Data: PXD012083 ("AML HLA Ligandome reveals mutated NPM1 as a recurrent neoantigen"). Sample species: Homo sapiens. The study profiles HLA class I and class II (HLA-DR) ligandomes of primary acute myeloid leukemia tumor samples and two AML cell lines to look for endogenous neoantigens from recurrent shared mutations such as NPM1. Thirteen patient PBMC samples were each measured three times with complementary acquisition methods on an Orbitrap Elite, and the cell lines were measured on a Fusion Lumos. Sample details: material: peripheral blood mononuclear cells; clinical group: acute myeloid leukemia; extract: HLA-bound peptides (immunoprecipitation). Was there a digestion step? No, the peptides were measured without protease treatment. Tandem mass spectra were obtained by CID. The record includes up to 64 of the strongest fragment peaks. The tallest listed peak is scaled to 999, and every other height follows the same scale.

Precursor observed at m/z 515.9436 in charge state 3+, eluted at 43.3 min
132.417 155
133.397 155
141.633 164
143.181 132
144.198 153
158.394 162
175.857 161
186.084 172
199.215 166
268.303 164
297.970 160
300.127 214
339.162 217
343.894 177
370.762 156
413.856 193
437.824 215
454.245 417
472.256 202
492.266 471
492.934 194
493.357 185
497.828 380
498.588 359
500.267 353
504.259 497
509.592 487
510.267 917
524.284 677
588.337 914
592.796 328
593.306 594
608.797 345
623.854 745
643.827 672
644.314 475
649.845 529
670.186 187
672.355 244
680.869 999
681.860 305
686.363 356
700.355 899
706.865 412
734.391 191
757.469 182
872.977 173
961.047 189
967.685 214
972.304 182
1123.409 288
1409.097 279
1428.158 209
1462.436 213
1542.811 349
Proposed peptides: {"ANNAKAMSARAEAIK": 0.90}
Calculated monoisotopic mass: 1544.8093 Da | Matched intensity: 37% | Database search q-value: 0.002 | Neutral mass: 1544.809 Da | Stretches of unproven order: A6-A13
Ion assignments: y13++ 680.87, prec-NH3+++ 510.27, y11++ 588.34, b14++ 700.36, y12++ 623.85, y10++ 524.28, b13++ 643.83, y14+++ 492.27, y13-NH3++ 672.36, b3 300.13, b2 186.08